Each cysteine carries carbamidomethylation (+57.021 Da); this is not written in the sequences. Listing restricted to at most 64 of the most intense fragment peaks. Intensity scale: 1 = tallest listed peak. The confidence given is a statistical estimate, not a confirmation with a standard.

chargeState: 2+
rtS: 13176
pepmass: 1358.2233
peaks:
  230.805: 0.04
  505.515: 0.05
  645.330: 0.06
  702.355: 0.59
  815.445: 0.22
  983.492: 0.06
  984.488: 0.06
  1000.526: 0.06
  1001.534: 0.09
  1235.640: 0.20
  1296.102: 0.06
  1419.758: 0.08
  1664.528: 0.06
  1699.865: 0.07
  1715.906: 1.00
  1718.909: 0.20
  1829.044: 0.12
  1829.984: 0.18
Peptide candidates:
  (carb)-SKQNWSLLPAQAIYASVLPGELMR, probability 90%
Modifications: carbamylation on the N-terminus | Molecular formula: C122H195N33O35S | Calculated mass: 2714.4214 Da | Precursor error: +3.9 ppm | Explained intensity: 74% | Backbone bonds with an ion: 6 of 23 | Organism: Homo sapiens | Precursor neutral mass: 2714.432 Da | Residues whose order the peaks leave open: S1-L8, P9-Q11, A12-I13, Y14-A15, S16-V17, P19-R24
Peak identities: y6+ at 702.355, y7+ at 815.445, b8-NH3+ at 983.492, b8-NH3+ isotope at 984.488, b8+ at 1000.526, y9+ at 1001.534, y11+ at 1235.640, y13+ at 1419.758, y16+ at 1715.906

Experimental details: Sampled organism(s): Homo sapiens. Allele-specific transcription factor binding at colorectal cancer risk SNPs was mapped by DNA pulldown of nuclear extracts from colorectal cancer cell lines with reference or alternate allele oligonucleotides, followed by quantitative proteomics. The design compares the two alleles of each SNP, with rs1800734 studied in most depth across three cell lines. Recorded for this sample: strain: LoVo. Peptides were produced with trypsin as the protease. Peptides were fragmented with HCD.